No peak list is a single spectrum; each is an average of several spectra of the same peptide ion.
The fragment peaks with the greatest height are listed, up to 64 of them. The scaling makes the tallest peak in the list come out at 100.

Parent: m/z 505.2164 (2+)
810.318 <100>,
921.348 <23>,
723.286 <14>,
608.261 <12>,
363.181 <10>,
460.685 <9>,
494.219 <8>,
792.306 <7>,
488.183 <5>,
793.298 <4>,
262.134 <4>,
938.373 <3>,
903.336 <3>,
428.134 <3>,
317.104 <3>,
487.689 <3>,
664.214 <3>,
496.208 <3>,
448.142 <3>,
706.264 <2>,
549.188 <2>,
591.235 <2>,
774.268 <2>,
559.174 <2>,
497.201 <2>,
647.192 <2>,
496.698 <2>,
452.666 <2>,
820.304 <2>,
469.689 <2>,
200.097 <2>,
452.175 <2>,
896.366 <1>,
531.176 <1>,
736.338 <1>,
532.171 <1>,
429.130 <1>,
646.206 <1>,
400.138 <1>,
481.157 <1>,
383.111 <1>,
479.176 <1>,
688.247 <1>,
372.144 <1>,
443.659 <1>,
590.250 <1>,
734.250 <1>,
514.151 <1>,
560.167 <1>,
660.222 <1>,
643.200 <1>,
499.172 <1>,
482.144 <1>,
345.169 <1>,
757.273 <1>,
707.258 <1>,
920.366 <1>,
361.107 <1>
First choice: AQSDNMTDK
How sure: firm, 99%
Modifications: none | Formula: C38H64N12O18S | Explained intensity: 80%
Assigned peaks:
- 200.097: b2
- 262.134: y2
- 317.104: int SDN
- 345.169: y3-H2O
- 361.107: int DNM
- 363.181: y3
- 448.142: int SDNM
- 460.685: y8-H2O++
- 469.689: y8++
- 494.219: y4
- 496.208: parent-H2O++
- 496.698: parent-NH3++
- 497.201: parent-NH3++ M+1
- 499.172: b5-NH3
- 590.250: y5-H2O
- 591.235: y5-NH3
- 608.261: y5
- 706.264: y6-NH3
- 707.258: y6-NH3 M+1
- 723.286: y6
- 792.306: y7-H2O
- 793.298: y7-H2O M+1
- 810.318: y7
- 920.366: y8-H2O
- 921.348: y8-NH3
- 938.373: y8

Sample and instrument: Sample: Zea mays. Fragmentation type: CID.